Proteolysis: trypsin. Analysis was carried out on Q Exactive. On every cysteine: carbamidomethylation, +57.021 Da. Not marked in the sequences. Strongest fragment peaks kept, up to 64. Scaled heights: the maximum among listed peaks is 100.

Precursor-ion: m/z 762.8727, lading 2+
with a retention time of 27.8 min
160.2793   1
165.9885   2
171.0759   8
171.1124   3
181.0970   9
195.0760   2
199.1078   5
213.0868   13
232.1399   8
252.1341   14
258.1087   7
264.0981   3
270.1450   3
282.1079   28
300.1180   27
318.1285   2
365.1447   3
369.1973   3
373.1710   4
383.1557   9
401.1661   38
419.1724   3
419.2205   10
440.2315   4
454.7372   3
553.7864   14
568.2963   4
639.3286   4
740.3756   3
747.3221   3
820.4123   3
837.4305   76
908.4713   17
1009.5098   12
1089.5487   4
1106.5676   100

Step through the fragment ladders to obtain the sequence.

Precursor m/z 762.8727 at 2+ works out to 1523.731 Da neutral mass.

Series: y; read from: C-terminus; start: water plus a proton (19.018):
y2 232.1399: +213.1221 = a gap (could be G + R, or N + V, in either order)
y3 369.1973: +137.0574 = H
y4 440.2315: +71.0342 = A
y5 568.2963: +128.0648 = Q
y6 639.3286: +71.0323 = A
y7 740.3756: +101.0470 = T
y8 837.4305: +97.0549 = P
y9 908.4713: +71.0408 = A
y10 1009.5098: +101.0385 = T
y11 1106.5676: +97.0578 = P
Spacing between the final y ion and MH+: 418.17 = a gap, left open

We read the b series from the N-terminus, starting from a proton (1.007):
b? 318.1285: +317.1212 = a gap (could be M + W, in either order)
b? 419.1724: +101.0439 = T

These singly charged ions give only part of the sequence: {317.1212}TPTAPTAQAH{213.1221}.

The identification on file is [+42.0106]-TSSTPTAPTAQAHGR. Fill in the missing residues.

[+42.0106]-TSS accounts for the 317.1212 gap (calc. 317.122).
GR accounts for the 213.1221 gap (calc. 213.123).
The whole peptide comes to 1523.733 Da, against 1523.731 measured.

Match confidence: 0.99
Ion assignments: 232.1399 y2; 369.1973 y3; 440.2315 y4; 568.2963 y5; 639.3286 y6; 740.3756 y7; 837.4305 y8; 419.2205 y8(2+); 908.4713 y9; 454.7372 y9(2+); 1009.5098 y10; 1106.5676 y11; 553.7864 y11(2+); 318.1285 b3; 419.1724 b4; 820.4123 y8-NH3; 1089.5487 y11-NH3; 213.0868 b2-H2O; 300.1180 b3-H2O; 401.1661 b4-H2O; 171.1124 internal-TP-CO; 181.0970 internal-TP-H2O; 199.1078 internal-TP; 252.1341 internal-PTA-H2O; 270.1450 internal-PTA; 373.1710 internal-SSTP